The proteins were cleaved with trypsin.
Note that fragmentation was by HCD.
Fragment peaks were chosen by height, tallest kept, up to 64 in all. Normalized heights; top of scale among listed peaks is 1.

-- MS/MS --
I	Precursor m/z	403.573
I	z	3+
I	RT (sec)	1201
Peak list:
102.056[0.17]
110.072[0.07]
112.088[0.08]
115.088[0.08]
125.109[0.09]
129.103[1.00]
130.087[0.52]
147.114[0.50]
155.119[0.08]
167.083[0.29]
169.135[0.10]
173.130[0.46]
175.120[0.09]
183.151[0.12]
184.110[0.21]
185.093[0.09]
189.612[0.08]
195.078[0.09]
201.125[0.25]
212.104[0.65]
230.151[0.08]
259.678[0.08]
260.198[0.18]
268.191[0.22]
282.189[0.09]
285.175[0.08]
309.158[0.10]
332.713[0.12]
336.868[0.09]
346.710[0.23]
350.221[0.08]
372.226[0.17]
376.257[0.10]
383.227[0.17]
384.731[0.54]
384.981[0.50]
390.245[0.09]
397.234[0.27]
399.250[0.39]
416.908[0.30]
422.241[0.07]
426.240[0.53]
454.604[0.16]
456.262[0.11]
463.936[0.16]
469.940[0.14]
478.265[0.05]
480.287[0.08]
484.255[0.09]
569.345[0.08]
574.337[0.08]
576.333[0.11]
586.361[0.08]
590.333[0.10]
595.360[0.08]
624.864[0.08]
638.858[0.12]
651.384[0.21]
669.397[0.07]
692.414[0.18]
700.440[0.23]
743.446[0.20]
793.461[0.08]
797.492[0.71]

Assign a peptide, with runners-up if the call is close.
LSPNPPNLTKK
Confidence in the match: 99%

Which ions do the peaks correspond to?
129.103 [y(1)-H2O], 130.087 [y(1)-NH3], 147.114 [y(1)], 173.130 [a(2)], 201.125 [b(2)], 309.158 [internal-PNP], 336.868 [y(9)^3], 376.257 [y(3)], 390.245 [y(7)-H2O^2], 399.250 [y(7)^2], 422.241 [internal-PPNL], 426.240 [internal-PNLT], 586.361 [y(5)-NH3], 651.384 [internal-PPNLTK], 700.440 [y(6)], 797.492 [y(7)]